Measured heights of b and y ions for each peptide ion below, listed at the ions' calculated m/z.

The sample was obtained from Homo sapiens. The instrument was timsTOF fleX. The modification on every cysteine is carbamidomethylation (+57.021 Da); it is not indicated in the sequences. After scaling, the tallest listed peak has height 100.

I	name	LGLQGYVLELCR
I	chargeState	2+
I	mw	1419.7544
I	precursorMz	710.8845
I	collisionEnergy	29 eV
(284.197, 53) "b3+"
(335.150, 50) "y2+"
(412.255, 45) "b4+"
(448.234, 41) "y3+"
(469.277, 41) "b5+"
(577.276, 35) "y4+"
(632.340, 22) "b6+"
(690.360, 59) "y5+"
(731.409, 8) "b7+"
(789.429, 100) "y6+"
(844.493, 34) "b8+"
(952.492, 39) "y7+"
(1009.514, 33) "y8+"
(1086.619, 46) "b10+"
(1137.572, 38) "y9+"

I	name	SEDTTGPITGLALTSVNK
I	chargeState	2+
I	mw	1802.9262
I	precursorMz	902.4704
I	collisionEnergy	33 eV
(261.156, 66) "y2+"
(332.109, 53) "b3+"
(433.157, 38) "b4+"
(447.256, 91) "y4+"
(534.204, 100) "b5+"
(548.304, 48) "y5+"
(591.226, 33) "b6+"
(661.388, 32) "y6+"
(732.425, 8) "y7+"
(801.362, 28) "b8+"
(845.509, 8) "y8+"
(902.410, 8) "b9+"
(902.531, 9) "y9+"
(1003.578, 35) "y10+"
(1072.516, 28) "b11+"
(1213.715, 20) "y12+"
(1270.737, 62) "y13+"
(1444.717, 19) "b15+"

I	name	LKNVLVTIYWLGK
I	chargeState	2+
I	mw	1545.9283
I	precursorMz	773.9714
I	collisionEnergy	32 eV
(666.361, 91) "y5+"
(768.498, 63) "b7+"
(779.445, 87) "y6+"
(881.582, 100) "b8+"
(979.561, 29) "y8+"
(1092.645, 59) "y9+"

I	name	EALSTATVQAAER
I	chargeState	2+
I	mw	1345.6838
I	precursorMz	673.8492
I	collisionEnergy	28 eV
(314.171, 30) "b3+"
(375.199, 21) "y3+"
(401.203, 42) "b4+"
(446.236, 5) "y4+"
(573.288, 28) "b6+"
(574.294, 100) "y5+"
(673.363, 49) "y6+"
(674.336, 38) "b7+"
(773.404, 22) "b8+"
(774.410, 34) "y7+"
(845.448, 44) "y8+"
(901.463, 11) "b9+"
(946.495, 20) "y9+"
(1033.527, 11) "y10+"
(1146.611, 8) "y11+"

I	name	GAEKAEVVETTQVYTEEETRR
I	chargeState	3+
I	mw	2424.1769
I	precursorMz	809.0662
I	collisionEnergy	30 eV
(386.203, 9) "b4+"
(457.235, 62) "b9++"
(457.241, 28) "b5+"
(586.283, 65) "b6+"
(685.352, 21) "b7+"
(756.868, 82) "y12++"
(784.420, 40) "b8+"
(870.924, 73) "y14++"
(920.458, 100) "y15++"
(984.979, 84) "y16++"

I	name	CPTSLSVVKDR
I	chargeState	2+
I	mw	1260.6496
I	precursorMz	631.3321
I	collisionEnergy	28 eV
(290.146, 53) "y2+"
(359.138, 20) "b3+"
(446.170, 61) "b4+"
(559.254, 100) "b5+"
(703.410, 67) "y6+"
(816.494, 61) "y7+"
(903.526, 91) "y8+"

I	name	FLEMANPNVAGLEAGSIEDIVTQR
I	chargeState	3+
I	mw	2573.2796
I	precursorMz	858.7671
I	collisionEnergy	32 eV
(390.202, 65) "b3+"
(404.225, 60) "y3+"
(503.294, 24) "y4+"
(521.243, 30) "b4+"
(559.296, 99) "y10++"
(592.280, 27) "b5+"
(616.378, 50) "y5+"
(706.323, 63) "b6+"
(715.878, 45) "y13++"
(731.405, 55) "y6+"
(744.389, 100) "y14++"
(779.907, 73) "y15++"
(829.441, 54) "y16++"
(860.447, 45) "y7+"
(917.419, 8) "b8+"
(973.531, 61) "y8+"
(1016.487, 54) "b9+"
(1087.524, 18) "b10+"
(1117.585, 8) "y10+"
(1144.546, 48) "b11+"
(1188.622, 40) "y11+"
(1257.630, 16) "b12+"
(1386.672, 37) "b13+"

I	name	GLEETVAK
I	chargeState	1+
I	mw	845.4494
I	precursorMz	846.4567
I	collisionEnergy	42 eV
(300.155, 78) "b3+"
(317.218, 71) "y3+"
(418.266, 66) "y4+"
(429.198, 55) "b4+"
(530.246, 63) "b5+"
(629.314, 41) "b6+"
(676.351, 100) "y6+"
(700.351, 31) "b7+"

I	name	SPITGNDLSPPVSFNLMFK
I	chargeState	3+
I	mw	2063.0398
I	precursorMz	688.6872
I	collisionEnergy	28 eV
(541.789, 90) "y9++"
(590.315, 93) "y10++"
(652.349, 15) "y5+"
(685.315, 100) "b7+"
(798.399, 92) "b8+"
(885.431, 42) "b9+"
(886.449, 68) "y7+"
(1179.623, 59) "y10+"

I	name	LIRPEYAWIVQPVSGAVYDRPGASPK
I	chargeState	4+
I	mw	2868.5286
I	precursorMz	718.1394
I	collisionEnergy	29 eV
(414.222, 82) "y8++"
(515.279, 94) "b8++"
(571.821, 84) "b9++"
(580.807, 60) "y11++"
(609.317, 100) "y12++"
(621.356, 82) "b10++"
(652.833, 56) "y13++"
(685.385, 18) "b11++"
(712.410, 29) "y7+"
(750.894, 86) "y15++"
(772.435, 76) "b6+"
(814.923, 66) "y16++"
(843.472, 36) "b7+"
(864.457, 95) "y17++"
(920.999, 69) "y18++"
(990.500, 21) "y9+"
(1014.039, 41) "y19++"
(1029.552, 94) "b8+"
(1089.569, 63) "y10+"
(1142.636, 53) "b9+"
(1241.704, 21) "b10+"
(1304.659, 38) "y13+"

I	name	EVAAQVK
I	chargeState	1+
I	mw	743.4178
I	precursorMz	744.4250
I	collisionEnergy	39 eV
(374.240, 54) "y3+"
(445.277, 65) "y4+"
(499.251, 100) "b5+"
(598.320, 20) "b6+"
(615.382, 34) "y6+"